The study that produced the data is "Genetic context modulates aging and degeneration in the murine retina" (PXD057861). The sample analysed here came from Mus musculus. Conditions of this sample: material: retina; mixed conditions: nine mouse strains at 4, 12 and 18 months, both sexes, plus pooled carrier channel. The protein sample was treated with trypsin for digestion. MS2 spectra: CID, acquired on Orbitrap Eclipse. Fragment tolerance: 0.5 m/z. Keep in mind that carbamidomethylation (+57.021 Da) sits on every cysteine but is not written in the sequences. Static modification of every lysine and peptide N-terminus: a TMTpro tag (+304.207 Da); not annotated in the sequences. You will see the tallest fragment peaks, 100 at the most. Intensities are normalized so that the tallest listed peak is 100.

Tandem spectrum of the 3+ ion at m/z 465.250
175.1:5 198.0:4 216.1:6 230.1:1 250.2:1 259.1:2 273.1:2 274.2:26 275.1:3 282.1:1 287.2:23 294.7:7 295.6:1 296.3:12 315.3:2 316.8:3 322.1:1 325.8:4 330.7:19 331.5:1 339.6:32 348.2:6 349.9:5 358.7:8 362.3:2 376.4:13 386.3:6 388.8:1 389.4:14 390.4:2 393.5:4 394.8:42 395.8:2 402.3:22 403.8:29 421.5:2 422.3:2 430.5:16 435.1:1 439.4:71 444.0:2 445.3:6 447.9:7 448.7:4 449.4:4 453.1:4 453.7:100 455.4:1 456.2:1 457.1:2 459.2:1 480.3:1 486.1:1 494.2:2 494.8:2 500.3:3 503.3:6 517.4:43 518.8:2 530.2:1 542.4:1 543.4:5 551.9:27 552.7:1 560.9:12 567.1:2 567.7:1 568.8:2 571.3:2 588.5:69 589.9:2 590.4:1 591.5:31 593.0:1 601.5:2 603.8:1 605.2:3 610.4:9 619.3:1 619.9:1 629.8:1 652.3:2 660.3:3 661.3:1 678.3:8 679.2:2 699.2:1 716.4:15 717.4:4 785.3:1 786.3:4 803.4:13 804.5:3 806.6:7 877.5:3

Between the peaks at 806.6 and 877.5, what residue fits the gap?
The gap is 70.9, which matches alanine (A), residue mass 71.0.

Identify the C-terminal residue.
Arginine, written R.

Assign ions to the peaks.
175.1 [y1] | 274.2 [y2] | 389.4 [y3] | 517.4 [y4] | 588.5 [y5] | 716.4 [y6] | 358.7 [y6^2] | 803.4 [y7] | 402.3 [y7^2] | 376.4 [b1] | 591.5 [b3] | 296.3 [b3^2] | 678.3 [b4] | 806.6 [b5] | 403.8 [b5^2] | 877.5 [b6] | 439.4 [b6^2] | 503.3 [b7^2] | 560.9 [b8^2] | 610.4 [b9^2] | 500.3 [y4-17] | 445.3 [b2-18] | 394.8 [b5-18^2] | 430.5 [b6-18^2] | 551.9 [b8-18^2] | 390.4 [y3 13C] | 679.2 [b4 13C] | 717.4 [y6 13C] | 804.5 [y7 13C]

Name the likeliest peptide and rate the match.
ASQSQAQDVR [very strong, 99%]

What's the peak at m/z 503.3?
m/z 503.3 is due to b7^2, that is, the first 7 residues (ASQSQAQ), charge 2+.

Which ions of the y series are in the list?
y1, y2, y3, y4, y5, y6 and y7.